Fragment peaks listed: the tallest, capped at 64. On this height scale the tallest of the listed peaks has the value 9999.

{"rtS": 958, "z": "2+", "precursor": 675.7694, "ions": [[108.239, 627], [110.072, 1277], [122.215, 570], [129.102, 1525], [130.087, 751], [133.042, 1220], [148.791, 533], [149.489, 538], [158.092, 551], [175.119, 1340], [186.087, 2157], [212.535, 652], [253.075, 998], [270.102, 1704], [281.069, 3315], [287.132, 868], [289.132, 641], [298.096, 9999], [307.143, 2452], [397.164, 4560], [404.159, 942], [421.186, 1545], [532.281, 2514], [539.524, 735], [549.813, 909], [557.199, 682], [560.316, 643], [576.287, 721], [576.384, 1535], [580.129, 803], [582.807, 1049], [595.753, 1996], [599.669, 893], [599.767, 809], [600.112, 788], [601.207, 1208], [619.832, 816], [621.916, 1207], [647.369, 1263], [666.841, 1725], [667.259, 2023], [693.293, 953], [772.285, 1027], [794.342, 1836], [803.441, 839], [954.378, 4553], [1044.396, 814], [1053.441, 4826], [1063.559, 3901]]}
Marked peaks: 307.143 [y2+ +C[Carbamidomethyl]K]; 421.186 [y3+ +N]; 693.293 [y6+ +NSA]; 794.342 [y7+ +T]; 954.378 [y8+ +C[Carbamidomethyl]]; 1053.441 [y9+ +V]; 595.753 [y10++ +H]; 298.096 [b2+ +C[Carbamidomethyl]H]; 397.164 [b3+ +V]; 557.199 [b4+ +C[Carbamidomethyl]]; 772.285 [b6+ +TN]; 1044.396 [b9+ +SAN]; 129.102 [y1-H2O+]; 130.087 [y1-NH3+]; 289.132 [y2-H2O+]; 404.159 [y3-NH3+]; 133.042 [a1+]; 270.102 [a2+]; 667.259 [p-NH3++]; 158.092 [internal AN-CO]; 186.087 [internal AN]; 110.072 [imm H]
Match: C[Carbamidomethyl]HVC[Carbamidomethyl]TNSANC[Carbamidomethyl]K
Assignment confidence: 99%
Also possible: nothing close
Modifications: carbamidomethylation on C1, carbamidomethylation on C4 and carbamidomethylation on C10; Intensity explained: 60%; Organism: Mus musculus

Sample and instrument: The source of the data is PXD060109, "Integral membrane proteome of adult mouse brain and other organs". The sample comes from Mus musculus. Sample details: genotype: wild type; material: spleen; extract: integral membrane fraction (carbonate-extracted); time: adult. Digestion enzyme: trypsin.